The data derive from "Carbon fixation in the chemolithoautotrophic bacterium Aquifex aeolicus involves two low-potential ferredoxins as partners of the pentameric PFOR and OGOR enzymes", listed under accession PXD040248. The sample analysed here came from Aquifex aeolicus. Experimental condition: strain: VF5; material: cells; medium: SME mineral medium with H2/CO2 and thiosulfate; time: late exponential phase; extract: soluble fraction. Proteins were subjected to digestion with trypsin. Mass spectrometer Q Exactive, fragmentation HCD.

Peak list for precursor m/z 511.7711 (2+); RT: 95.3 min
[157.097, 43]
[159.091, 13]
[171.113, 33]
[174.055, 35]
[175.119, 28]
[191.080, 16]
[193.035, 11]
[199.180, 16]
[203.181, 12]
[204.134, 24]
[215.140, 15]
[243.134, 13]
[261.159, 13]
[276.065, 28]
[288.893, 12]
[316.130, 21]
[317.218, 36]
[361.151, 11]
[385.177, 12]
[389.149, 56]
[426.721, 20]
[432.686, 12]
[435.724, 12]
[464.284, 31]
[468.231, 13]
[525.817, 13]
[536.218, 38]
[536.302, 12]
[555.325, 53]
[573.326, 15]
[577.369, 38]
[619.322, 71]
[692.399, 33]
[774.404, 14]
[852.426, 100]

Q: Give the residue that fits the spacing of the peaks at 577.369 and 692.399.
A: Subtraction gives 115.030, which matches the residue mass of aspartate (D) (115.027).

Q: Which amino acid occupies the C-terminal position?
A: That is lysine (K).

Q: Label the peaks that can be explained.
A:
204.134: y2
317.218: y3
464.284: y4
577.369: y5
692.399: y6
852.426: y7
426.721: y7++
171.113: b2
389.149: C[Carbamidomethyl]DI internal
536.218: C[Carbamidomethyl]DIF internal

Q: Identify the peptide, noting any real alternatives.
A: AVC[Carbamidomethyl]DIFLGK [almost certain]